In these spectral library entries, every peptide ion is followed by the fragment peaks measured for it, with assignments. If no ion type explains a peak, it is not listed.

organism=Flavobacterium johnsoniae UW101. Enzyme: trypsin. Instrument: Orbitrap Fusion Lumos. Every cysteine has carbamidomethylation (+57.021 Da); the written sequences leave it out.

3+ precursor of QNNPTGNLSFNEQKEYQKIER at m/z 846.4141
175.118	21	y1
225.098	19	b2-H2O
226.082	35	b2-NH3
243.108	46	b2
304.160	15	y2
339.141	30	b3-H2O
340.125	38	b3-NH3
357.151	19	b3
417.244	19	y3
545.341	13	y4
602.822	9	y9-NH3^2
611.335	10	y9^2
673.396	16	y5
727.700	16	y18^3
732.874	18	y11^2
806.409	11	y12^2
836.461	36	y6
840.410	32	prec-H2O^3
849.924	32	y13^2
906.470	11	y14^2
963.485	28	y15^2
965.504	47	y7
983.488	13	y16-NH3^2
983.989	25	y16-NH3^2+i
991.999	68	y16^2
1042.524	35	y17^2
1043.023	52	y17^2+i
1082.044	14	y18-H2O^2
1091.048	100	y18^2
1093.602	32	y8
1148.071	27	y19^2
1204.621	8	y9-NH3
1221.660	16	y9
1350.700	11	y10
1464.740	21	y11
1465.741	24	y11+i
1611.809	12	y12
1698.838	13	y13
Probability correct: 0.99

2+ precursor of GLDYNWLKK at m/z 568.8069
129.101	16	y1-H2O
130.085	6	y1-NH3
136.075	14	Imm-Y
143.117	100	a2
147.112	13	y1
159.091	4	Imm-W
171.112	27	b2
229.117	2	internal LD
242.186	5	internal LK
251.102	9	internal DY-CO
257.197	4	y2-H2O
273.133	2	internal NW-CO
275.207	20	y2
278.113	4	internal YN
279.097	2	internal DY
286.139	16	b3
300.170	2	internal WL
301.128	4	internal NW
388.290	9	y3
393.139	11	internal DYN
414.212	4	internal NWL
426.241	6	y6^2
464.191	5	internal YNW
483.754	12	y7^2
540.296	4	y8^2
574.370	8	y4
577.271	2	internal YNWL
579.218	7	internal DYNW
671.382	2	y5-NH3
688.412	17	y5
851.474	28	y6
948.488	3	y7-H2O
949.479	7	y7-NH3
966.500	61	y7
Probability correct: 0.99

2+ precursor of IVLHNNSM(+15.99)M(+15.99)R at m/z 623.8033
158.092	13	y1-NH3
175.118	42	y1
185.164	69	a2
213.159	60	b2
429.187	87	y7-CH4SO^2
461.186	66	y7^2
463.302	17	b4
485.729	71	y8-CH4SO^2
509.218	16	y8-NH3^2
517.729	55	y8^2
591.805	95	prec-CH4SO^2
606.260	84	y5-CH4SO
670.266	18	y5
720.308	100	y6-CH4SO
784.305	66	y6
857.365	61	y7-CH4SO
921.360	28	y7
970.450	42	y8-CH4SO
1034.448	40	y8
Probability correct: 0.99